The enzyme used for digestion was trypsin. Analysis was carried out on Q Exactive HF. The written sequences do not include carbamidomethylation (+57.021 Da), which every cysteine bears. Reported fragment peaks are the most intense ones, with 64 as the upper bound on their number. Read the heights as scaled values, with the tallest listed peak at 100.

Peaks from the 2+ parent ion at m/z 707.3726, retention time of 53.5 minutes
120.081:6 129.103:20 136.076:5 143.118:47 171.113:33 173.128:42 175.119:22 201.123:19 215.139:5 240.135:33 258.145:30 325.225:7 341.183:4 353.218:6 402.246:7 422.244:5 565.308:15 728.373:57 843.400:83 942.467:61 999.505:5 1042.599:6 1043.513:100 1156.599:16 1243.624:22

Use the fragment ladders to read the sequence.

Precursor m/z 707.3726, charge 2+, neutral mass 1412.731 Da.

From a start of water plus a proton (19.018), the y ions read from the C-terminal end:
y1 175.119: +156.101 = R
y3 402.246: +227.127 = perhaps A + R, or L/I + N, or Q + V (order unknown)
y4 565.308: +163.062 = Y
y5 728.373: +163.065 = Y
y6 843.400: +115.027 = D
y7 942.467: +99.067 = V
y8 1043.513: +101.046 = T
y9 1156.599: +113.086 = L/I
y10 1243.624: +87.025 = S
Remaining mass between the last y ion and MH+: 170.11 = perhaps A + V, or G + L/I (order unknown)

b series, reading in from the N-terminus, initial value a proton (1.007):
b2 171.113: +170.106 = perhaps A + V, or G + L/I (order unknown)
b3 258.145: +87.032 = S

Combined: (170.106 Da)SLTVDYY(227.127 Da)R. These steps give only the mass of each gap. L is written for L/I.

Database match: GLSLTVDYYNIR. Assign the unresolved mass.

Gap 170.106 -> GL (170.106)
Gap 227.127 -> NI (227.127)
Its calculated mass is 1412.730 Da, and the precursor gives 1412.731.

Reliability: 99%
What each peak is: imm. Y = 136.076, a2+ = 143.118, b2+ = 171.113, int. LS-CO = 173.128, y1+ = 175.119, int. LS = 201.123, int. LT = 215.139, b3-H2O+ = 240.135, b3+ = 258.145, b4-H2O+ = 353.218, y3+ = 402.246, y4+ = 565.308, y5+ = 728.373, y6+ = 843.400, y7+ = 942.467, y8+ = 1043.513, y9+ = 1156.599, y10+ = 1243.624